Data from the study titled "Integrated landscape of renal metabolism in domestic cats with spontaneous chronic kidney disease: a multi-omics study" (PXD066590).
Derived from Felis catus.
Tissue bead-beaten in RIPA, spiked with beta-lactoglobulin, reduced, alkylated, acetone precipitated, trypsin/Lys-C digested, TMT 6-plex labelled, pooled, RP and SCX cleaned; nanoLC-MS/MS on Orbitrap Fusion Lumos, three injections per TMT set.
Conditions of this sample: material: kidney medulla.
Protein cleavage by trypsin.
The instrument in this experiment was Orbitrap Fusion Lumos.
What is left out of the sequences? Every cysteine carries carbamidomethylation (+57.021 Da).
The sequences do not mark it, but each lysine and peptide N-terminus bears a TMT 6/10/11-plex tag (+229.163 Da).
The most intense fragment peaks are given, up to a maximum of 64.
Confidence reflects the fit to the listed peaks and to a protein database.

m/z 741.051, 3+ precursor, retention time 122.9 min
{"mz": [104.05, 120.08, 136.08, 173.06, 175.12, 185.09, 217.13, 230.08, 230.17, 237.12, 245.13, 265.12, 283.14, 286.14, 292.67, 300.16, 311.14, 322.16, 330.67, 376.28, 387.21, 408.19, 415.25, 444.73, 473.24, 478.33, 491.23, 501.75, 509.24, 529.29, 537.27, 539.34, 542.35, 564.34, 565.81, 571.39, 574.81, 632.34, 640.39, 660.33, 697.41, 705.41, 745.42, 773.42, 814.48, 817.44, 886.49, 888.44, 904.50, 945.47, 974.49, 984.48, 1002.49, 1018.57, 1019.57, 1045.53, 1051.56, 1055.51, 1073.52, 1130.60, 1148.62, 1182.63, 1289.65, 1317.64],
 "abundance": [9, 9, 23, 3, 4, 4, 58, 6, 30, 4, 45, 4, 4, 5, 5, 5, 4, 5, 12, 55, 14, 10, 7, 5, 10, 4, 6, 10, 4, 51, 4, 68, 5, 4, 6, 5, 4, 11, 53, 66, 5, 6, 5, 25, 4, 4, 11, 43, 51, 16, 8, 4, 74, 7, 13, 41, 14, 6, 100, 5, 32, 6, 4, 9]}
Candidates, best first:
* GQNMLDGGAPFYTTYK, probability 99%
Chemical formula: C95[13C]8H155N21[15N]2O29S | Calculated monoisotopic mass: 2220.1291 Da | Cleavages seen: 13 of 15 | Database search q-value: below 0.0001 | Organism: Felis catus | Residues the ladder does not order: G1-Q2, Y12-T13
Marked peaks: M immonium (104.05) | F immonium (120.08) | Y immonium (136.08) | int(DG) (173.06) | int(PF-CO) (217.13) | int(DGG) (230.08) | intact tag (230.17) | int(YT-CO) (237.12) | int(PF) (245.13) | int(YT) (265.12) | int(FY-CO) (283.14) | int(LDG) (286.14) | int(FY) (311.14) | y1 (376.28) | int(PFY) (408.19) | b2 (415.25) | int(PFYT) (509.24) | b3 (529.29) | y2 (539.34) | y7-H2O^2 (565.81) | y7^2 (574.81) | a4 (632.34) | y3 (640.39) | b4 (660.33) | a5 (745.42) | b5 (773.42) | y5-H2O (886.49) | b6 (888.44) | y5 (904.50) | b7 (945.47) | a8 (974.49) | b8-H2O (984.48) | b8 (1002.49) | a9 (1045.53) | y6 (1051.56) | b9-H2O (1055.51) | b9 (1073.52) | y7-H2O (1130.60) | y7 (1148.62) | a11 (1289.65) | b11 (1317.64)